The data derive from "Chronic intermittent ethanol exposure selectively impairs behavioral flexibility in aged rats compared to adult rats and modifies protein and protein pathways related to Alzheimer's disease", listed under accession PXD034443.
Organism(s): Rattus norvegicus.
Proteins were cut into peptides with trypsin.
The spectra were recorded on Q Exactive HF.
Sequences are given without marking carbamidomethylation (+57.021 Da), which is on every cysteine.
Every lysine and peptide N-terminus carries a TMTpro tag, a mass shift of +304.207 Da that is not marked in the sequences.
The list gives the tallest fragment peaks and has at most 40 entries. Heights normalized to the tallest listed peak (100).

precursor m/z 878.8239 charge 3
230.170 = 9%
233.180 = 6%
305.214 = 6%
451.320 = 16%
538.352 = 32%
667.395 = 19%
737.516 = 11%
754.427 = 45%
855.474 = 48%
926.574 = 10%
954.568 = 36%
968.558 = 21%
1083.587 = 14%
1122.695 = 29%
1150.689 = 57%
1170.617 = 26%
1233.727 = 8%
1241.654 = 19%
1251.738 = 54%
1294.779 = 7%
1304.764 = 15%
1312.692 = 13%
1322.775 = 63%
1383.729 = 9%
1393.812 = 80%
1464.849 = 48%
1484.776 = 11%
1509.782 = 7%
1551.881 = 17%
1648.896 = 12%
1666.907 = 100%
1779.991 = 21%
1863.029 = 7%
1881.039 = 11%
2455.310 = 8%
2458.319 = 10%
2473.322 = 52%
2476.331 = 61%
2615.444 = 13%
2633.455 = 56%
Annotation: {"451.320": "y1+ +K", "538.352": "y2+ +S", "667.395": "y3+ +E", "754.427": "y4+ +S", "855.474": "y5+ +T", "968.558": "y6+ +L", "1083.587": "y7+ +D", "1170.617": "y8+ +S", "1241.654": "y9+ +A", "1312.692": "y10+ +A", "1383.729": "y11+ +A", "1484.776": "y12+ +T", "737.516": "b1+ +K", "954.568": "b3+ +GC", "1150.689": "b5+ +PV", "1251.738": "b6+ +T", "1322.775": "b7+ +A", "1393.812": "b8+ +A", "1464.849": "b9+ +A", "1551.881": "b10+ +S", "1666.907": "b11+ +D", "1779.991": "b12+ +L", "1881.039": "b13+ +T", "1233.727": "b6-H2O+", "1304.764": "b7-H2O+", "1648.896": "b11-H2O+", "1863.029": "b13-H2O+", "926.574": "a3+", "1122.695": "a5+", "1294.779": "a7+", "305.214": "cleaved tag"}
Suggested sequence: KGCPVTAAASDLTSESK - 0.99
Mass error: -0.7 ppm; Matched intensity: 80%; Protein: Holocytochrome c-type synthase (Hccs, D3ZL85); Location: 39-55; Organism: Rattus norvegicus; Neutral mass: 2633.450 Da; Residues the ladder does not order: G2-C3, P4-V5